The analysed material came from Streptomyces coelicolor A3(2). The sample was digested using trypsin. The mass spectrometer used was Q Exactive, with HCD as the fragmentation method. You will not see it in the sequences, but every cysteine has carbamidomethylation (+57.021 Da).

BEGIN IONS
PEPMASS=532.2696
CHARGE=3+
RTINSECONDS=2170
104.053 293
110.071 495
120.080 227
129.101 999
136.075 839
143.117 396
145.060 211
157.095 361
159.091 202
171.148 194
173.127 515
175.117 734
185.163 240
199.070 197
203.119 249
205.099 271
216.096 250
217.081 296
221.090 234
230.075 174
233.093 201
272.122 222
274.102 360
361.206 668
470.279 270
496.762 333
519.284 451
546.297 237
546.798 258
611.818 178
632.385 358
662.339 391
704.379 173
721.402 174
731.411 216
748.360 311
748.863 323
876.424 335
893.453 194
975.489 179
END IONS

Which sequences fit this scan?
VGDTMVVGDAYGRVR, 99%

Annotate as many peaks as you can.
immonium M (104.053), a2 (129.101), immonium Y (136.075), b2 (157.095), y1 (175.117), int DT-H2O (199.070), int TM-CO (205.099), int DT (217.081), int YG (221.090), int TM (233.093), b3 (272.122), int GDT (274.102), y6++ (361.206), y4-NH3 (470.279), y9++ (496.762), y10++ (546.297), y10++ iso1 (546.798), y11++ (611.818), y12++ (662.339), y6-NH3 (704.379), y6 (721.402), y14++ (748.360), y14++ iso1 (748.863), y8-NH3 (876.424), y8 (893.453), y9-NH3 (975.489)